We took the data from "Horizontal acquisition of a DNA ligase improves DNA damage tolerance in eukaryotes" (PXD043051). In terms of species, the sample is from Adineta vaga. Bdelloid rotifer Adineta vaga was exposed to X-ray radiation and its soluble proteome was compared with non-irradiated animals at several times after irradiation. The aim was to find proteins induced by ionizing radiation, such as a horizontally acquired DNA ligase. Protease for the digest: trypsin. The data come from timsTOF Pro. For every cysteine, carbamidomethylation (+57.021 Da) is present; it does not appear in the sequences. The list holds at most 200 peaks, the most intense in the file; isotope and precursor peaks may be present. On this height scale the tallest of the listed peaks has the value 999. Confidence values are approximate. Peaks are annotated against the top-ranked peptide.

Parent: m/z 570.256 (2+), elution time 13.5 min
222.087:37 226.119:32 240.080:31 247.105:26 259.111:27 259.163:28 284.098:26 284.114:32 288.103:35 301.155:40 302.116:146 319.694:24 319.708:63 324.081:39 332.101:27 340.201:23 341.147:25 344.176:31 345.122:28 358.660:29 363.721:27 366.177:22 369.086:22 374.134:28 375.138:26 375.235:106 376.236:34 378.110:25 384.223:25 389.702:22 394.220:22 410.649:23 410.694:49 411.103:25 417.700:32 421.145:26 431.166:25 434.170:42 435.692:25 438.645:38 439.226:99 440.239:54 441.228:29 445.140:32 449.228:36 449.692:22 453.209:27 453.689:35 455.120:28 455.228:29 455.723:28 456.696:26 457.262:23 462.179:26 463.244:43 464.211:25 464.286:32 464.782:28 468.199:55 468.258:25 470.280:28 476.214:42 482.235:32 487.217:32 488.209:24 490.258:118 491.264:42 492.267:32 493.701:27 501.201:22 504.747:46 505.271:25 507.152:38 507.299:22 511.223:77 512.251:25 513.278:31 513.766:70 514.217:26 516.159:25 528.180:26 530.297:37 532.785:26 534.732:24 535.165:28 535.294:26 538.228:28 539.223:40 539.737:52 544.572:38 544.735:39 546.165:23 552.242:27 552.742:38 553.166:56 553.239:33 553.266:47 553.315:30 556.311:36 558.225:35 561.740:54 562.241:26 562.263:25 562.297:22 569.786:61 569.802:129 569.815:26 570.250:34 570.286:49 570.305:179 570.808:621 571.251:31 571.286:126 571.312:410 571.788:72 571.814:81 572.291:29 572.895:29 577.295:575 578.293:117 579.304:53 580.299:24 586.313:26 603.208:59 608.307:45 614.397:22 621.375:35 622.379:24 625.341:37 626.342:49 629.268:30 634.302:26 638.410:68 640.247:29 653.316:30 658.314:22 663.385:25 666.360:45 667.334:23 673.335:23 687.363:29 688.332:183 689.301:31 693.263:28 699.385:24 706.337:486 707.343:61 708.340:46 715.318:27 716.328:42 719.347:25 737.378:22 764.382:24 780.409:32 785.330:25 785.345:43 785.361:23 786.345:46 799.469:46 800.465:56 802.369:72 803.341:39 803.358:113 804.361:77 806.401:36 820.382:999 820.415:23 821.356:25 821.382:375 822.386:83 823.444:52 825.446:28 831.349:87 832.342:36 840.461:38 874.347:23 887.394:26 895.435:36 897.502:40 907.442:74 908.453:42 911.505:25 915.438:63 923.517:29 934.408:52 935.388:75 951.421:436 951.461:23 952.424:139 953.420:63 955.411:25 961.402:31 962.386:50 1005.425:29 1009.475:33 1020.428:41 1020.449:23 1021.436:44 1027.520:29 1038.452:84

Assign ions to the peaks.
y3 +SIR at 375.24; y4 +D at 490.26; y5 +S at 577.30; y6 +E at 706.34; y7 +N at 820.38; y7(2+) at 410.69; y8 +M at 951.42; y8(2+) at 476.21; y9 +S at 1038.45; b4 at 434.17; y6-18 at 688.33; y7-18 at 802.37; y7-17 at 803.36; y9-18 at 1020.45; b3-18 at 302.12; precursor-17(2+) at 561.74; precursor(2+) at 570.25; y3 13C at 376.24; y4 13C at 491.26; precursor-17(2+) 13C at 562.24; y6 13C at 707.34; y7-17 13C at 804.36; y7 13C at 821.38; y7 13C2 at 822.39; y8 13C at 952.42; y8 13C2 at 953.42

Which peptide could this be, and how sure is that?
TSMNESDSIR
Confidence in the match: near certain

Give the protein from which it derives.
Dynactin subunit 1 (JYZ213_LOCUS34976, A0A819BIG1, Adineta steineri), residues 956 to 965; number of other genes with the same peptide: 7.

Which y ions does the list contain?
y3, y4, y5, y6, y7, y8 and y9.